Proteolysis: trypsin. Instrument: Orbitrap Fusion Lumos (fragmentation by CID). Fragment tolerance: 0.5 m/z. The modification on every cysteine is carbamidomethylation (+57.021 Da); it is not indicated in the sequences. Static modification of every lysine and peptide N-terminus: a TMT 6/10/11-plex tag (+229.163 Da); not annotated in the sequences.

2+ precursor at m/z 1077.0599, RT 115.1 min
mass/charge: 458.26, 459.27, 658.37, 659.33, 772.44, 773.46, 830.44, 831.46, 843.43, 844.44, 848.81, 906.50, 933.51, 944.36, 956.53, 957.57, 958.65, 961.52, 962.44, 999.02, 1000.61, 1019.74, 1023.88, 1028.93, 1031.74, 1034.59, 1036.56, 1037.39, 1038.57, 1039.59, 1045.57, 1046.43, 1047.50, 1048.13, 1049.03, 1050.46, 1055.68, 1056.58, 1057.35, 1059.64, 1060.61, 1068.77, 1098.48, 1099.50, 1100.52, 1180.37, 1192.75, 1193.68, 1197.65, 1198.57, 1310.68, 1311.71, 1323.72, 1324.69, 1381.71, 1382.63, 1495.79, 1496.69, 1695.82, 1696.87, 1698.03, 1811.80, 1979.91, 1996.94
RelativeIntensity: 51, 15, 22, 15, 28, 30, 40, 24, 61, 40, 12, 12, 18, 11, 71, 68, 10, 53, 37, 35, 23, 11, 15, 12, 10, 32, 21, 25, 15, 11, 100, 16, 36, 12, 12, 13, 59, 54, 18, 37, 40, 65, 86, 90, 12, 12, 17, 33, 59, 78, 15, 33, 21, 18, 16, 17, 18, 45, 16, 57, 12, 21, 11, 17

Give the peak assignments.
773.46 [y7], 830.44 [y8 +G], 961.52 [y9 +M], 1098.48 [y10 +H], 1197.65 [y11 +V], 1310.68 [y12 +I], 1381.71 [y13 +A], 1495.79 [y14 +N], 1695.82 [y16 +AE], 458.26 [b2 +LD], 658.37 [b4 +AE], 772.44 [b5 +N], 843.43 [b6 +A], 956.53 [b7 +I], 1055.68 [b8 +V], 1192.75 [b9 +H], 1323.72 [b10 +M], 944.36 [y9-NH3], 459.27 [b2 isotope], 831.46 [y8 isotope], 844.44 [b6 isotope], 962.44 [y9 isotope], 1324.69 [b10 isotope], 1382.63 [y13 isotope]

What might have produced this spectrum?
LDAENAIVHMGGQWLGGR (prob. 99%)